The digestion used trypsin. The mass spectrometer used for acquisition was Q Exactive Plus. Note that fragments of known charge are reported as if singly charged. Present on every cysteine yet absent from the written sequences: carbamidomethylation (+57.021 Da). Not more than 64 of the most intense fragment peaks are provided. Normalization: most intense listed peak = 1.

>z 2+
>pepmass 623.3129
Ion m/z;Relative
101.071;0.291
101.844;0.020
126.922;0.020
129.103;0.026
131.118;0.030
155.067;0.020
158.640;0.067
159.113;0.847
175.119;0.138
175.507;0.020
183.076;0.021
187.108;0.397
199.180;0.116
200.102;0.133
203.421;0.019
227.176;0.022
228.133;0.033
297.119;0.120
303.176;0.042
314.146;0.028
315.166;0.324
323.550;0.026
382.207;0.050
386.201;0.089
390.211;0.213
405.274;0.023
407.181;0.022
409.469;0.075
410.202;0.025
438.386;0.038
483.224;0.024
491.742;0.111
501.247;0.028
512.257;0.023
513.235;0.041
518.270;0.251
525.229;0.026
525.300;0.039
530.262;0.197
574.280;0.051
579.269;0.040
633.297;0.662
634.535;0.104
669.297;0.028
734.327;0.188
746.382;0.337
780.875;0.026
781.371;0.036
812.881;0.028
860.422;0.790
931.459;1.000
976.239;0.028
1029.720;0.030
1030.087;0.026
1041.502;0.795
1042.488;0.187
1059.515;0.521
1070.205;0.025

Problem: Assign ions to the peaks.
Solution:
175.119 → y1
303.176 → y2
390.211 → y3
518.270 → y4
633.297 → y5
746.382 → y6
860.422 → y7
931.459 → y8
1059.515 → y9
530.262 → y9++
187.108 → b2
315.166 → b3
386.201 → b4
501.247 → y4-NH3
1041.502 → y9-H2O
1042.488 → y9-NH3
483.224 → b5-NH3
159.113 → a2
200.102 → internal QA
228.133 → internal VQ
314.146 → internal QAN
101.071 → imm Q

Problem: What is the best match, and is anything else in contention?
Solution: SVQANLDQSQR
Assignment confidence: 0.99

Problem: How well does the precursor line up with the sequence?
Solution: A theoretical m/z of 623.3127 puts the error at +0.3 ppm.